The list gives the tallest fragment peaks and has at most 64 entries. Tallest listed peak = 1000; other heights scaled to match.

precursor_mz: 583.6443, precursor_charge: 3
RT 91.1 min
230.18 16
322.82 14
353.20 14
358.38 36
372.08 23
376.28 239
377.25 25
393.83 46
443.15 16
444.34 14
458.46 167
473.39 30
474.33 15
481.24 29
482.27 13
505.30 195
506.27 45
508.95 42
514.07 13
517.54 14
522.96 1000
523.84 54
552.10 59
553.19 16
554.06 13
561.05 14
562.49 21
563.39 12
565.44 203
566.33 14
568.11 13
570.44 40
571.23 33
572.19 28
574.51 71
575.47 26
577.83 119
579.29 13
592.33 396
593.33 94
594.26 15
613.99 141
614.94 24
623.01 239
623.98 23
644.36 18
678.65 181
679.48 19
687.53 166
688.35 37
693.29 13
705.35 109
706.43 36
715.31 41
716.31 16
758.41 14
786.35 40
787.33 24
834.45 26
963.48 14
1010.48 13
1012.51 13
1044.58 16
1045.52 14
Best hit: [+229.1629]-NHYAAEEISEK[+229.1629] (confidence 0.99)
Mods: a TMT 6/10/11-plex tag on the N-terminus and a TMT 6/10/11-plex tag on K11
Elemental formula: C71[13C]8H123N17[15N]2O25
Calculated monoisotopic mass: 1747.9147 Da
Share of listed intensity explained: 77%
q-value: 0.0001
From protein: Spectrin beta chain, non-erythrocytic 2 (Sptbn2, Q9QWN8)
Species: Rattus norvegicus
Measured neutral mass: 1747.911 Da
Order taken from the database: N1-H2, Y3-A4
Identified fragments: y1 = 376.28, y2 = 505.30, y3 = 592.33, y4 = 705.35, y5 = 834.45, y6 = 963.48, b2 = 481.24, b4 = 715.31, b5 = 786.35, b5(2+) = 393.83, b6(2+) = 458.46, b7(2+) = 522.96, b9(2+) = 623.01, b10(2+) = 687.53, y6-H2O(2+) = 473.39, b8-H2O(2+) = 570.44, b9-H2O(2+) = 613.99, b10-H2O(2+) or b10-NH3(2+) = 678.65, parent-H2O(3+) = 577.83, y1+i = 377.25, b2+i = 482.27, y2+i = 506.27, y3+i = 593.33, y4+i = 706.43, b4+i = 716.31, b5+i = 787.33

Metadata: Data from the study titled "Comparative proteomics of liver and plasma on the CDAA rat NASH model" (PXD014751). Sample source (organism): Rattus norvegicus. Digestion was done with trypsin. MS instrument: Orbitrap Fusion Lumos | fragmentation: CID. Expect fragment mass errors of up to 0.5 m/z.